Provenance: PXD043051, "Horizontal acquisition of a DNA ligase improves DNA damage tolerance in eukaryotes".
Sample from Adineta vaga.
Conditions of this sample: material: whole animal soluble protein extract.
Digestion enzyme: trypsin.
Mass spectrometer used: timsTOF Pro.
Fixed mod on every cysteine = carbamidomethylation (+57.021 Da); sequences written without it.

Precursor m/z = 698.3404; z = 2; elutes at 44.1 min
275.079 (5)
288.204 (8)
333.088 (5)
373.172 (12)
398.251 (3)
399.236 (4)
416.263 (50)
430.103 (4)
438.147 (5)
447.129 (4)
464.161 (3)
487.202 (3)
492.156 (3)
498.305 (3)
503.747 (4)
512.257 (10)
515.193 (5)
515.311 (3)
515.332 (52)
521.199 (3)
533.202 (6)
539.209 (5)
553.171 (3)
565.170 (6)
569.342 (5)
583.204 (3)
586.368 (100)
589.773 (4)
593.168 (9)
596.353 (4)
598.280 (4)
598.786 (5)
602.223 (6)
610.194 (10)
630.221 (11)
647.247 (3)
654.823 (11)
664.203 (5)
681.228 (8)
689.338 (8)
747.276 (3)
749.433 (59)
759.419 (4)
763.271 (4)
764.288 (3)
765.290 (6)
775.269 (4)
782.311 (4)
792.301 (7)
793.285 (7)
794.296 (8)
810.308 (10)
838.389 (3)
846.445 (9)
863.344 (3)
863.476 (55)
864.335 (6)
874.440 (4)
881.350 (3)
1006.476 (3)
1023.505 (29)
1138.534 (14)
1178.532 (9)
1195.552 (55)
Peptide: SLGDCNYAVQLR 0.99
Formula: C58H94N18O20S
Theoretical neutral mass: 1394.6612 Da
Explained intensity: 83%
Stretches of unproven order: L11-R12
Matched peaks:
y5	586.37
y6	749.43
y7	863.48
y10	1195.55
y4	515.33
y3	416.26
y8	1023.51
y9	1138.53
b4	373.17
b6-NH3	630.22
y11 2+	654.82
b7	810.31
y8 2+	512.26
y10-NH3	1178.53
y7-NH3	846.45
precursor-H2O 2+	689.34
y2	288.20
b7-NH3	793.29
b7-H2O	792.30
b5	533.20
internal GDC	333.09
y5-NH3	569.34
internal CN	275.08
y10 2+ 13C	598.79
internal CNY	438.15
b5-H2O	515.19
y10-NH3 2+	589.77
y3-NH3	399.24
a7	782.31
internal GDCN	447.13
y10 2+	598.28
y8-NH3 2+	503.75
y8-NH3	1006.48
b8-H2O	863.34
b8	881.35
b6	647.25
internal DCNY	553.17
y4-NH3	498.31
y3-H2O	398.25